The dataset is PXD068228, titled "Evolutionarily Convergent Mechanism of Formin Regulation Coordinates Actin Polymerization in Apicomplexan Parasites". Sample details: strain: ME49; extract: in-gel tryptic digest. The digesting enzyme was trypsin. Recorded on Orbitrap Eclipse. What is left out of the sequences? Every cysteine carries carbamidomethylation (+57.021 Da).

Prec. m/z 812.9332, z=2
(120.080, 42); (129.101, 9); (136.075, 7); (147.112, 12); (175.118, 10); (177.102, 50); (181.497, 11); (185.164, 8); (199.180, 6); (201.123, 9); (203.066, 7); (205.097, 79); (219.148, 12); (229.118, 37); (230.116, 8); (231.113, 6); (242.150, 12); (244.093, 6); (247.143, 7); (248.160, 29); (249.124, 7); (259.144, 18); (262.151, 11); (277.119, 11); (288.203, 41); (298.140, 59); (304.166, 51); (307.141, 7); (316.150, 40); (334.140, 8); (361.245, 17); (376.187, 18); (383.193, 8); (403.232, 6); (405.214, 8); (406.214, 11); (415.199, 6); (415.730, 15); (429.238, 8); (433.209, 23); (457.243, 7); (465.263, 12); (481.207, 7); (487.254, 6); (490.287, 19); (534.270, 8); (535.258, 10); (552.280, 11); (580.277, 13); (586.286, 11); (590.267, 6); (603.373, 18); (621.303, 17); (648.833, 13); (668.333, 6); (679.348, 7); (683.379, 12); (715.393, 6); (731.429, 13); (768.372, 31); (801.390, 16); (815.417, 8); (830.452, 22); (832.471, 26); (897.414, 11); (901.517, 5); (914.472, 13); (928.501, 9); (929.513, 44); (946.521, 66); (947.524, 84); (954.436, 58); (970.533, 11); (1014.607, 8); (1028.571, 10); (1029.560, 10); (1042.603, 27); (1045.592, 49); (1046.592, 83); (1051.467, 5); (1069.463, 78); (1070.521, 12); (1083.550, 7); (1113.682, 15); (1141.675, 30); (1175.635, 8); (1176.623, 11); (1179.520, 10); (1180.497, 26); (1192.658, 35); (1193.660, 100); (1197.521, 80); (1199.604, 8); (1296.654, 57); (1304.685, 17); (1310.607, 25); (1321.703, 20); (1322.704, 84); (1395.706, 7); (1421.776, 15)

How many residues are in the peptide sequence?
Residue count: 14.

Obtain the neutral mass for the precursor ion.
(m/z − 1.00728) × 2 = 1623.852 Da.

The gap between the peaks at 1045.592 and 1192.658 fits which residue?
The residue mass of phenylalanine (F) is 147.068, which matches the gap of 147.066.

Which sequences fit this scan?
GFVEFVNTQLEITK 0.99

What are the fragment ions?
  120.080 immonium F
  129.101 y_1-H2O
  147.112 y_1
  177.102 a_2
  205.097 b_2
  248.160 y_2
  304.166 b_3
  361.245 y_3
  376.187 int(FVE)
  405.214 a_4
  415.199 b_4-H2O
  433.209 b_4
  457.243 int(NTQL)
  490.287 y_4
  552.280 a_5
  580.277 b_5
  603.373 y_5
  679.348 b_6
  731.429 y_6
  832.471 y_7
  928.501 y_8-H2O
  946.521 y_8
  1028.571 y_9-NH3
  1045.592 y_9
  1175.635 y_10-NH3
  1192.658 y_10
  1304.685 y_11-NH3
  1321.703 y_11
Apparently also in the isolation window: RVGEIQFVLVPEGVLSTVHDSR, charge 3, m/z 813.11; its peaks: y_1 175.118, y_2 262.151, y_7 801.390, b_7 830.452, y_8 914.472, b_9 1042.603, b_10 1141.675, y_11 1199.604, y_12 1296.654